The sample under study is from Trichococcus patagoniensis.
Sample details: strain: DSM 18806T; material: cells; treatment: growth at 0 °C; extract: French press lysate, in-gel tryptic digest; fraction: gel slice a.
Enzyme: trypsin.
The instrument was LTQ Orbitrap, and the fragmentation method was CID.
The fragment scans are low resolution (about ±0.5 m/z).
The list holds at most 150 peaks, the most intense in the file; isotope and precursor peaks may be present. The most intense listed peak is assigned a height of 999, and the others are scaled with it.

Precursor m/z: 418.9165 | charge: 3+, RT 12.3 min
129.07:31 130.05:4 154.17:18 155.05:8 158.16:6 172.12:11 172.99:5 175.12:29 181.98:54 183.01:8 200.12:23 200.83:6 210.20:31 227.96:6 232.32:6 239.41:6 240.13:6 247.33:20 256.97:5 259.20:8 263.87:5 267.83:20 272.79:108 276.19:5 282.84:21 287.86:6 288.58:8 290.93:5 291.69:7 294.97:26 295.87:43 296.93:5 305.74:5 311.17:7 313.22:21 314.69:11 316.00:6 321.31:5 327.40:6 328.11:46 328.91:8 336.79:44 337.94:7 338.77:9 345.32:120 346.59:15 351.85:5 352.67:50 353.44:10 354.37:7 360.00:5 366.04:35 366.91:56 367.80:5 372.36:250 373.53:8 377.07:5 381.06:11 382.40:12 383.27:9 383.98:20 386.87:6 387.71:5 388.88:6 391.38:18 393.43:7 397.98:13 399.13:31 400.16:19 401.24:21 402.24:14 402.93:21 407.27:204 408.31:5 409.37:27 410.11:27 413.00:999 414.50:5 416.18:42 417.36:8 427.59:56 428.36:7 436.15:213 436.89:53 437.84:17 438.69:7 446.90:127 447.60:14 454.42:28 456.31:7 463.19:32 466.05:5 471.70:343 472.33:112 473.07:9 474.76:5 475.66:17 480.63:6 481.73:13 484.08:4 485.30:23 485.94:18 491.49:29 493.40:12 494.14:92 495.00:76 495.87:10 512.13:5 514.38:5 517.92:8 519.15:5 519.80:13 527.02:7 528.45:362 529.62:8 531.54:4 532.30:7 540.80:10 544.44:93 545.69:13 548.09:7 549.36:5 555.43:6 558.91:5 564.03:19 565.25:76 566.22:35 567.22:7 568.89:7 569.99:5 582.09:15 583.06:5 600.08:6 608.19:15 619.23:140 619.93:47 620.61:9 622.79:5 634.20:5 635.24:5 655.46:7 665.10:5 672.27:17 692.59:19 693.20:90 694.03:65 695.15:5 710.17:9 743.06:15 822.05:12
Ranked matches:
* QAIAQAQKAGIR [near certain, 99%]
Molecular formula: C53H95N19O16; Precursor error: +5.8 ppm; Share of listed intensity explained: 54%; Cleavages seen: 9 of 11; From protein: P-type Ca(2+) transporter (C8U37_10563, A0A2T5IMW7); Taxon: Trichococcus patagoniensis; Order taken from the database: Q1-A2, G10-I11
Peak identities: 175.12: y1, 200.12: b2, 272.79: y5(2+), 313.22: b3, 336.79: y6(2+), 345.32: y3, 372.36: y7(2+), 413.00: precursor-H2O(3+), 416.18: y4, 417.36: y4 iso1, 436.15: y8(2+), 446.90: b9-H2O(2+), 471.70: y9(2+), 494.14: b5-H2O, 528.45: y10(2+), 544.44: y5